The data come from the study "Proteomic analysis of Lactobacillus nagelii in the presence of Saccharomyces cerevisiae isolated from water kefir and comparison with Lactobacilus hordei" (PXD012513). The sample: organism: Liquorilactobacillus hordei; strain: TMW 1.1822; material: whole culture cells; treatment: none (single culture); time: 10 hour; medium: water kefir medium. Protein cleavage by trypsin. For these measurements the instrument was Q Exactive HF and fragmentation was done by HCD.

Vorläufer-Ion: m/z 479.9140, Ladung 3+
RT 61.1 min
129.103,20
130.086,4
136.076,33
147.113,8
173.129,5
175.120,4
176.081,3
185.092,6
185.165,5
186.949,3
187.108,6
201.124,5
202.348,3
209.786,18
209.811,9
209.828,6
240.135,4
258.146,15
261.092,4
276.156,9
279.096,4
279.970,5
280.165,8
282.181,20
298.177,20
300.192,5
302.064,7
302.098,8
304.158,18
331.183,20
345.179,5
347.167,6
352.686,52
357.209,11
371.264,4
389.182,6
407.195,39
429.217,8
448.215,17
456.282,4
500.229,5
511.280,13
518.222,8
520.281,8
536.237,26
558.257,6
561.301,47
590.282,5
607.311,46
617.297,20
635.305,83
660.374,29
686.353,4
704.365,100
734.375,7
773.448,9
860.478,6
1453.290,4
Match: YDKEVVPSIMEK
P(correct): 99%
Close rivals: none
Modified residues: none
Chemical formula: C64H104N14O21S
Monoisotopic mass: 1436.7221 Da
Precursor error: -1.4 ppm
Explained intensity: 67%
Backbone bonds with an ion: 9 of 11
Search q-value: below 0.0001
From protein: Large ribosomal subunit protein uL5 (rplE, A0A3S6QMI5)
Position in protein: 9-20
Taxon: Liquorilactobacillus hordei
Order not fixed by the main ion series: Y1-D2, I9-M10
Fragment annotation:
129.103,20 "y1-H2O"
130.086,4 "y1-NH3"
136.076,33 "imm Y"
147.113,8 "y1"
173.129,5 "int SI-CO"
175.120,4 "unassigned"
176.081,3 "unassigned"
185.092,6 "int PS"
185.165,5 "unassigned"
186.949,3 "unassigned"
187.108,6 "unassigned"
201.124,5 "int SI"
202.348,3 "unassigned"
209.786,18 "unassigned"
209.811,9 "unassigned"
209.828,6 "unassigned"
240.135,4 "unassigned"
258.146,15 "y2-H2O"
261.092,4 "int ME"
276.156,9 "y2"
279.096,4 "b2"
279.970,5 "unassigned"
280.165,8 "int PSI-H2O"
282.181,20 "unassigned"
298.177,20 "int PSI"
300.192,5 "unassigned"
302.064,7 "unassigned"
302.098,8 "unassigned"
304.158,18 "y5(2+)"
331.183,20 "unassigned"
345.179,5 "unassigned"
347.167,6 "unassigned"
352.686,52 "y6(2+)"
357.209,11 "unassigned"
371.264,4 "unassigned"
389.182,6 "b3-H2O"
407.195,39 "b3"
429.217,8 "int PSIM"
448.215,17 "unassigned"
456.282,4 "int KEVV"
500.229,5 "unassigned"
511.280,13 "unassigned"
518.222,8 "b4-H2O"
520.281,8 "y4"
536.237,26 "b4"
558.257,6 "int PSIME"
561.301,47 "unassigned"
590.282,5 "y5-NH3"
607.311,46 "y5"
617.297,20 "b5-H2O"
635.305,83 "b5"
660.374,29 "unassigned"
686.353,4 "y6-H2O"
704.365,100 "y6"
734.375,7 "b6"
773.448,9 "unassigned"
860.478,6 "unassigned"
1453.290,4 "unassigned"